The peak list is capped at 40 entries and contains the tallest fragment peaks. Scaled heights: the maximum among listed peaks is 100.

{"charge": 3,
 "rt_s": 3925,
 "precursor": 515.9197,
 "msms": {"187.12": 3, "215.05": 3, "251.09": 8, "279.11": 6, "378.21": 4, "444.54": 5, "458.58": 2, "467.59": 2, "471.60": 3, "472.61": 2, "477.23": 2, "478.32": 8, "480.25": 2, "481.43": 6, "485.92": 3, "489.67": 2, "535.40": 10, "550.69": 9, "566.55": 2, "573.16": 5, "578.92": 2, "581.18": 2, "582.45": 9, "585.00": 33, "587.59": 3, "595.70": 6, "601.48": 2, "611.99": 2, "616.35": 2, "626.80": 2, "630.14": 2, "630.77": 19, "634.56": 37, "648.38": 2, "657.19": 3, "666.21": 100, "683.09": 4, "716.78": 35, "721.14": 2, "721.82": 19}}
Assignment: DYVVAEHFAPQRN
Certainty: 0.90
Alternatives: none close
Modified residues: none; Theoretical neutral mass: 1544.7372 Da; Explained intensity: 28%; Bonds covered: 4 of 12; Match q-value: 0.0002; Neutral mass: 1544.737 Da; Order not shown by the fragments: D1-Y2, A5-F8, A9-N13
Peak annotations: 251.09 [a2] | 279.11 [b2] | 378.21 [b3] | 481.43 [b8(2+)] | 535.40 [y9(2+)] | 585.00 [y10(2+)] | 634.56 [y11(2+)]

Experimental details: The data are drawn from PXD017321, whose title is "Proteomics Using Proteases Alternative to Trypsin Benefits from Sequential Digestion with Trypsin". Species: Schizosaccharomyces pombe OY26. Sample details: strain: oy26; material: whole cell lysate; extract: in-gel digest with AspN. Proteins were digested with Asp-N. MS/MS on LTQ Orbitrap Elite, fragmentation by CID. Fragment masses are of low resolution, good to about 0.5 m/z.